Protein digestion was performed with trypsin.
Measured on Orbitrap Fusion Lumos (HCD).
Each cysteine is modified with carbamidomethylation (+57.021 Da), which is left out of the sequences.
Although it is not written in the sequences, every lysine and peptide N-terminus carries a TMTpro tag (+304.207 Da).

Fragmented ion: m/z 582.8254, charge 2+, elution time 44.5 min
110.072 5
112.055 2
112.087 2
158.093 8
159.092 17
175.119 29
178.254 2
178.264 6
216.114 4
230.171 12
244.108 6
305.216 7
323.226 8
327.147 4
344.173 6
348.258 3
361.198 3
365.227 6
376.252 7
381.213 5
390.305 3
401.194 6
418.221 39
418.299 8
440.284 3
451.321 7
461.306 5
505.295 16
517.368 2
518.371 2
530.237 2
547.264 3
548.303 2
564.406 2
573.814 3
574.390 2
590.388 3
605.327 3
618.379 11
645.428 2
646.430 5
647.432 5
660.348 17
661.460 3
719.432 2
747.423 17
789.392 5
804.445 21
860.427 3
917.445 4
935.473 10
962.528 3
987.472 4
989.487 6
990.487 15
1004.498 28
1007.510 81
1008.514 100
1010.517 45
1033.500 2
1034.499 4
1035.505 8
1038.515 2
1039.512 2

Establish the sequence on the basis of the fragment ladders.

The precursor m/z of 582.8254 at charge 2+ translates to a neutral mass of 1163.636 Da.

Beginning at water plus a proton (19.018), read the y ions from the C-terminus:
y1 175.119: +156.101 = R
y2 361.198: +186.079 = W
y3 418.221: +57.023 = G
y4 547.264: +129.043 = E
y5 660.348: +113.084 = L/I
y6 789.392: +129.044 = E
From the last y ion up to MH+: 375.25 = A with the terminal +304.21

b series, read from the N-terminus, starting from a proton (1.007):
b1 376.252: +375.245 = A with the terminal +304.21
b2 505.295: +129.043 = E
b3 618.379: +113.084 = L/I
b4 747.423: +129.044 = E
b5 804.445: +57.022 = G
Last b -> MH+ - H2O (whole peptide): 342.19 = a gap that fits R + W (order open)

The spectrum is assigned to AELEGWR, calculated mass 1163.626 Da. The masses do not tell L from I, so that choice is not read from the ladders.

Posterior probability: 90%
What each peak is:
  112.087 imm. R-17
  158.093 y1-17
  159.092 imm. W
  175.119 y1
  305.216 whole tag
  344.173 y2-17
  348.258 a1
  361.198 y2
  376.252 b1
  401.194 y3-17
  418.221 y3
  505.295 b2
  530.237 y4-17
  547.264 y4
  573.814 parent-18(2+)
  590.388 a3
  618.379 b3
  660.348 y5
  719.432 a4
  747.423 b4
  789.392 y6
  804.445 b5